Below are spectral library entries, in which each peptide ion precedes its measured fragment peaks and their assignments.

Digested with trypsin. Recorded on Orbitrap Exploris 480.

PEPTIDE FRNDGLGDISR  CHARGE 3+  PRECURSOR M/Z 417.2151
{110.0711, 0.04}
{112.0868, 0.02} = Imm-R-NH3
{115.0870, 0.01}
{120.0807, 0.13} = Imm-F
{127.0501, 0.04}
{129.1022, 0.05}
{136.0756, 0.02}
{143.1177, 0.02}
{145.0607, 0.03} = internal DG-CO
{147.1127, 0.02}
{156.0767, 0.04}
{158.0923, 0.03} = y1-NH3
{171.1489, 0.02}
{173.0555, 0.04} = internal DG
{173.1286, 0.02} = internal IS-CO
{175.1189, 0.12} = y1
{187.1443, 0.02}
{188.1207, 0.02} = y3^2
{201.1233, 0.06} = internal IS
{229.1180, 0.02} = internal DI
{240.1355, 0.01}
{249.6082, 0.02}
{251.1142, 0.01}
{262.1515, 0.20} = y2
{267.1281, 0.01} = b4^2
{287.1242, 0.02} = b5-NH3^2
{287.1508, 0.05} = b2-NH3
{288.2032, 0.04}
{304.1605, 0.11}
{357.2246, 0.03} = y3-H2O
{375.2349, 0.42} = y3
{399.2325, 0.02}
{435.2457, 0.03}
{443.1981, 0.03} = internal RNDG
{461.2619, 0.01}
{471.1942, 0.04}
{489.2417, 0.09}
{490.2616, 0.18} = y4
{522.2355, 0.01}
{527.2353, 0.03}
{529.2739, 0.05} = y5-H2O
{530.2582, 0.02} = y5-NH3
{533.2462, 0.21} = b4
{545.2464, 0.03}
{547.2829, 0.86} = y5
{562.2733, 0.07} = a5
{566.3386, 0.02}
{573.2424, 0.04} = b5-NH3
{590.2676, 1.00} = b5
{601.3135, 0.07}
{619.2769, 0.03}
{635.3169, 0.04}
{640.3207, 0.02}
{647.2892, 0.02}
{651.4294, 0.03}
{657.3470, 0.11}
{658.3375, 0.01}
{660.3671, 0.04} = y6
{675.3557, 0.39} = a6
{703.3517, 0.10} = b6
{760.3700, 0.02} = b7
{834.4947, 0.02}
{875.3987, 0.06} = b8
{1231.6152, 0.02}
Est. probability: 99%

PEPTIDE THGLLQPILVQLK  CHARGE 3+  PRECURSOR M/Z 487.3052
{110.0712, 0.14} = Imm-H
{120.0807, 0.47}
{129.1022, 0.22} = y1-H2O
{130.0862, 0.10} = y1-NH3
{136.0756, 0.43}
{147.1127, 0.21} = y1
{157.1335, 0.24}
{173.1284, 0.63}
{175.1190, 0.15}
{183.1492, 0.39} = internal PI-CO
{185.1650, 0.09} = internal LV-CO
{199.1806, 0.08}
{201.1235, 0.27}
{207.1130, 0.16}
{211.1441, 0.16} = internal PI
{213.1599, 0.08} = internal LV
{215.1393, 0.07}
{228.1348, 0.12} = internal VQ
{235.1077, 0.09}
{239.1141, 0.24} = b2
{242.1502, 0.10} = internal LQ
{260.1972, 0.18} = y2
{296.1357, 0.22} = b3
{324.2287, 0.15} = internal PIL
{341.2184, 0.25} = internal LVQ
{370.2450, 0.10} = y3-H2O
{371.2279, 0.16} = y3-NH3
{381.2246, 0.13} = a4
{388.2546, 0.17} = y3
{407.2267, 0.12}
{409.2194, 0.60} = b4
{423.2955, 0.07} = internal PILV
{454.3017, 0.07} = internal ILVQ
{469.2315, 0.10}
{481.2399, 0.21}
{494.3083, 0.35} = a5
{502.2966, 0.08}
{504.2921, 0.12} = b5-H2O
{520.2506, 0.07}
{522.3033, 0.68} = b5
{535.3257, 0.09}
{539.3297, 0.23}
{551.3560, 0.12} = internal PILVQ
{559.3458, 0.09}
{573.3351, 0.23}
{600.4078, 0.92} = y5
{605.3392, 0.07}
{617.3247, 0.14}
{632.3483, 0.07} = b6-H2O
{633.3358, 0.22} = b6-NH3
{650.3615, 0.83} = b6
{664.4376, 0.08} = internal PILVQL
{672.4279, 0.07}
{686.4198, 0.11}
{713.4910, 0.26} = y6
{716.3934, 0.14}
{747.4520, 0.08}
{773.4508, 1.00}
{810.5440, 0.83} = y7
{812.5396, 0.07}
{813.4464, 0.09}
{850.4636, 0.10}
{963.5475, 0.11}
{1276.7147, 0.21}
Est. probability: 99%

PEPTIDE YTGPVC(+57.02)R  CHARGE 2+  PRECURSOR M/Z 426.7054
{110.0711, 0.03}
{119.0490, 0.02}
{127.0864, 0.03}
{129.1021, 0.02}
{136.0754, 0.50} = Imm-Y
{156.0766, 0.01}
{169.1333, 0.01}
{175.0865, 0.01}
{175.1188, 0.05} = y1
{192.1017, 0.24}
{202.0863, 0.03}
{230.0812, 0.01}
{237.1234, 0.21} = a2
{247.1079, 0.04} = b2-H2O
{265.1184, 0.05} = b2
{304.1291, 0.02} = b3-H2O
{309.1550, 0.03}
{318.1228, 0.04} = y2-NH3
{335.1495, 0.05} = y2
{434.2177, 0.09} = y3
{497.2814, 0.01}
{514.2418, 0.02} = y4-NH3
{531.2702, 0.34} = y4
{571.2646, 0.06} = y5-NH3
{588.2912, 1.00} = y5
{645.3133, 0.04}
{655.2975, 0.02}
{671.3276, 0.02} = y6-H2O
{672.3193, 0.02} = y6-NH3
{689.3388, 0.50} = y6
{699.3223, 0.07}
Est. probability: 99%

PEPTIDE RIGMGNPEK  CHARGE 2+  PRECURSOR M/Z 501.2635
{110.0711, 0.03}
{112.0868, 0.01} = Imm-R-NH3
{115.0863, 0.01}
{129.1021, 0.18} = y1-H2O
{130.0862, 0.11} = y1-NH3
{136.0757, 0.01}
{147.1126, 0.20} = y1
{157.1081, 0.02}
{175.1189, 0.03}
{199.1076, 0.05} = internal PE-CO
{215.1392, 0.03}
{225.1710, 0.01}
{227.1028, 0.07} = internal PE
{240.1348, 0.01}
{242.1850, 0.02}
{243.1341, 0.07}
{248.1611, 0.02}
{258.1447, 0.03} = b5^2
{260.1973, 0.11}
{276.1556, 0.02} = y2
{288.2031, 0.01}
{317.1751, 0.01}
{337.1873, 0.02}
{355.1978, 0.01} = y3-H2O
{373.2080, 0.11} = y3
{405.2099, 0.01}
{415.1814, 0.01}
{458.2552, 0.04} = b4
{484.3153, 0.07}
{492.2616, 0.02} = prec-H2O^2
{493.7667, 0.02}
{515.2752, 0.10} = b5
{532.3021, 0.03}
{584.2967, 0.06}
{599.3512, 0.02}
{601.3240, 0.13} = a6
{612.2919, 0.09} = b6-NH3
{626.3652, 0.02}
{629.3180, 1.00} = b6
{681.3512, 0.02}
{695.3200, 0.02}
{726.3708, 0.03} = b7
{727.4124, 0.03}
{728.4012, 0.02}
{732.3349, 0.01} = y7
{755.4037, 0.08}
{758.3951, 0.04}
{810.3886, 0.03}
{811.4153, 0.01}
{827.4178, 0.20} = a8
{838.3846, 0.06} = b8-NH3
{845.4171, 0.01} = y8
{855.4125, 0.29} = b8
{872.4399, 0.02}
{873.4199, 0.04}
{984.4954, 0.05}
{1001.5182, 0.79} = prec
{1003.6401, 0.46}
Est. probability: 99%